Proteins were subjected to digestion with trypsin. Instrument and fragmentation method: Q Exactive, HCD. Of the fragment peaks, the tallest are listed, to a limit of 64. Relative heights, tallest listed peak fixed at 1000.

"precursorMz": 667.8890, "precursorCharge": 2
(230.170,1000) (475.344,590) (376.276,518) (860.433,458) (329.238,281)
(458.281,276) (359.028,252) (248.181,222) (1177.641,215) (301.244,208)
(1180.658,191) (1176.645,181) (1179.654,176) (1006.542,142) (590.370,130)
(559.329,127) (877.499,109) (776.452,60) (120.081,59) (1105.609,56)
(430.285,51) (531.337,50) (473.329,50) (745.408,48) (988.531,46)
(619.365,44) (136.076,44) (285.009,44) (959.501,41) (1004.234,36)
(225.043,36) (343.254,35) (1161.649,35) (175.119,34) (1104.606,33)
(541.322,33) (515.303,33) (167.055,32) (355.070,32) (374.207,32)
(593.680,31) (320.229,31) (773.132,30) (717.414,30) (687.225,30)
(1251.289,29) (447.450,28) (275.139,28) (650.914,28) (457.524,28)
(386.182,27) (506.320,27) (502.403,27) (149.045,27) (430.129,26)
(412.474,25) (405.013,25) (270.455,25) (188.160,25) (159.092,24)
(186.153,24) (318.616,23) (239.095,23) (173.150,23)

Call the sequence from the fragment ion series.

At charge 2+, a precursor m/z of 667.8890 gives a neutral mass of 1333.763 Da.

From a start of water plus a proton (19.018), the y ions read from the C-terminal end:
y1 376.276: +357.258 = K(+229.16)
y2 475.344: +99.068 = V
y3 590.370: +115.026 = D
y4 776.452: +186.082 = W
y5 877.499: +101.047 = T
y6 1006.542: +129.043 = E
Between the last y ion and the whole peptide (MH+): 328.23 = V with the terminal +229.16

b series | from N-terminus | start H+ (1.007):
b1 329.238: +328.231 = V with the terminal +229.16
b2 458.281: +129.043 = E
b3 559.329: +101.048 = T
b4 745.408: +186.079 = W
b5 860.433: +115.025 = D
b6 959.501: +99.068 = V
End of the b ladder to MH+ - H2O: 357.26 = K(+229.16)

The matching sequence is (+229.16)-VETWDVK(+229.16), which has a calculated mass of 1333.765 Da.

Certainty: 99%
Ions assigned:
159.092 immonium W
230.170 whole tag
301.244 a1
329.238 b1
376.276 y1
430.285 a2
458.281 b2
475.344 y2
531.337 a3
541.322 b3-H2O
559.329 b3
590.370 y3
717.414 a4
745.408 b4
776.452 y4
860.433 b5
877.499 y5
959.501 b6
988.531 y6-H2O
1006.542 y6